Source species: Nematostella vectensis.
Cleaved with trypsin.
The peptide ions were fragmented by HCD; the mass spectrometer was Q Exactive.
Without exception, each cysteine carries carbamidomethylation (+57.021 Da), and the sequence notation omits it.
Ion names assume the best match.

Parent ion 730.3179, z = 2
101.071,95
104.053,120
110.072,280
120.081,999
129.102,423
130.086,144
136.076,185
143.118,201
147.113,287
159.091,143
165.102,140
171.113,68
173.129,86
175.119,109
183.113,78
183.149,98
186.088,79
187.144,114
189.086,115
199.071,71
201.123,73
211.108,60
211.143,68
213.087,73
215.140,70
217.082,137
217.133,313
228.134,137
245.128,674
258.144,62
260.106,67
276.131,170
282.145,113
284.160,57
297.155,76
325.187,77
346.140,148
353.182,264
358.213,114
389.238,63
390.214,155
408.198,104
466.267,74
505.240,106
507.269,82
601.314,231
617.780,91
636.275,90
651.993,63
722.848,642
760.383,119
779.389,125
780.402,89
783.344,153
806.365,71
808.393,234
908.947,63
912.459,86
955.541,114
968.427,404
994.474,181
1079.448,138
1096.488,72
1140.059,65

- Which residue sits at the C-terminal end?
  Residue: lysine (K).

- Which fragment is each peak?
  147.113 (y1 +K), 390.214 (y3 +GW), 505.240 (y4 +D), 636.275 (y5 +M), 783.344 (y6 +F), 968.427 (y8 +GQ), 1096.488 (y9 +Q), 217.082 (b2 +DT), 129.102 (y1-H2O), 130.086 (y1-NH3), 199.071 (b2-H2O), 346.140 (b3-H2O), 189.086 (a2), 101.071 (Q immonium), 104.053 (M immonium), 120.081 (F immonium), 159.091 (W immonium)

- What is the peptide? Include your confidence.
  DTFQGQFMDGWK
Confidence in the match: very high, 99%

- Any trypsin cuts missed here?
  None.

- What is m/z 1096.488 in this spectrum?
  At m/z 1096.488: y9, corresponding to the last 9 residues (QGQFMDGWK), charge 1+.

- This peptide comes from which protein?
  FACT complex subunit (NEMVEDRAFT_v1g247576, A7SV15), residues 149 to 160.

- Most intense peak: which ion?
  m/z 120.081: F immonium, the immonium ion of phenylalanine.